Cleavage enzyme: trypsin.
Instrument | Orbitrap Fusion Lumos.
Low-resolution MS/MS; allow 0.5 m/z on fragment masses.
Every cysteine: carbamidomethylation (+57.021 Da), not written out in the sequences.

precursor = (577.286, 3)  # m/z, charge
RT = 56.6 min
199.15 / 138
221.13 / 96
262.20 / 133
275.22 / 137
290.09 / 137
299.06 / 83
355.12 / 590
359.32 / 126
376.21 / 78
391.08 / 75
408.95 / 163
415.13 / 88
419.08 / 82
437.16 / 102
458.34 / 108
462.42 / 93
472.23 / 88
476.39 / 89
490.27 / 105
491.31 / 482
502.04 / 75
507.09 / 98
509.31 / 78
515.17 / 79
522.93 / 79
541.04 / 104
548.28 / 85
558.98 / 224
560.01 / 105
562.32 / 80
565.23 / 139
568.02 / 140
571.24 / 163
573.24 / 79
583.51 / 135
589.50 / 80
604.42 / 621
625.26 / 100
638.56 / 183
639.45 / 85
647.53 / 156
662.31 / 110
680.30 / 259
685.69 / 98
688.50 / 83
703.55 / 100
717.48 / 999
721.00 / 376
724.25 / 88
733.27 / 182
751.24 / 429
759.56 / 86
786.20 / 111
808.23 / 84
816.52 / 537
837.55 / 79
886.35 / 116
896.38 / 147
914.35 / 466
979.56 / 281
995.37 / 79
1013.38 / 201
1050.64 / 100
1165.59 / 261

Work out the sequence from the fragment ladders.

Neutral mass 1728.836 Da (precursor m/z 577.286, 3+).

Take water plus a proton (19.018) as the start and read the y series from the C-terminus:
y2 275.22: +256.20 = maybe K/Q + K/Q
y4 491.31: +216.09 = a gap consistent with D + T, or E + S
y5 604.42: +113.11 = L/I
y6 717.48: +113.06 = L/I
y7 816.52: +99.04 = V
y8 979.56: +163.04 = Y
y9 1050.64: +71.08 = A
y10 1165.59: +114.95 = D
From the last y ion to the whole peptide (MH+): 564.25 = a stretch that the mass alone does not identify

b fragments, read from the N-terminus, starting with one proton (1.007):
b2 290.09: +289.08 = a gap consistent with C(+57.02) + E
b3 437.16: +147.07 = F
b4 565.23: +128.07 = K/Q
b5 680.30: +115.07 = D
b6 751.24: +70.94 = A
b7 914.35: +163.11 = Y
b8 1013.38: +99.03 = V

What the steps support is <289.08>F(K/Q)DAYVLL<216.09><256.20>; they leave the rest open. Mass does not tell L from I, so L stands for either.

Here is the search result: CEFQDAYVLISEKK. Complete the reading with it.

C[Carbamidomethyl]E weighs 289.073, for the gap of 289.08.
SE weighs 216.075, for the gap of 216.09.
KK weighs 256.190, for the gap of 256.20.
Its calculated mass is 1728.839 Da, and the precursor gives 1728.836.

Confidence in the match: 99%
Fragment ions:
275.22 y_2+
290.09 b_2+
359.32 y_6++
376.21 b_6++
408.95 y_7++
419.08 b_3-H2O+
437.16 b_3+
490.27 y_8++
491.31 y_4+
565.23 b_4+
583.51 y_10++
604.42 y_5+
638.56 y_11-H2O++
647.53 y_11++
662.31 b_5-H2O+
680.30 b_5+
717.48 y_6+
721.00 y_12++
733.27 b_6-H2O+
751.24 b_6+
816.52 y_7+
896.38 b_7-H2O+
914.35 b_7+
979.56 y_8+
995.37 b_8-H2O+
1013.38 b_8+
1050.64 y_9+
1165.59 y_10+